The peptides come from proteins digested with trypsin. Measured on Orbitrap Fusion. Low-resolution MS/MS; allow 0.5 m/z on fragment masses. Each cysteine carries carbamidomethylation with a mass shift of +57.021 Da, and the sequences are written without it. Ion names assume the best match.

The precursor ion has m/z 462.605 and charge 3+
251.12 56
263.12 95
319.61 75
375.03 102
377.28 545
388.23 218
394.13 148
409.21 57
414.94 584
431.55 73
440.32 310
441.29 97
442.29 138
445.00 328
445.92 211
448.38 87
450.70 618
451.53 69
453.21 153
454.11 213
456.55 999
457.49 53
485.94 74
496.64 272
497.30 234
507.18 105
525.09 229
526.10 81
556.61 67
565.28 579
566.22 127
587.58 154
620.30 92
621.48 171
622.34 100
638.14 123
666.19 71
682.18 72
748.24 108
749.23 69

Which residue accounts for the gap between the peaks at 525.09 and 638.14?
The gap amounts to 113.05; the matching residue is leucine or isoleucine (L/I) at residue mass 113.08.

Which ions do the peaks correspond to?
388.23 -> y_3, 525.09 -> y_4, 263.12 -> y_4^2, 638.14 -> y_5, 319.61 -> y_5^2, 440.32 -> y_7^2, 496.64 -> y_8^2, 565.28 -> y_9^2, 377.28 -> y_9^3, 414.94 -> y_10^3, 394.13 -> b_3, 507.18 -> b_4, 620.30 -> b_5, 748.24 -> b_6, 456.55 -> precursor-H2O^3, 526.10 -> y_4+i

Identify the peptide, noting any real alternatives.
(+42.01)-TLHLLQLHNVR
Estimated probability: 99%
Alternative assignments: none

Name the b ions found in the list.
b3, b4, b5 and b6.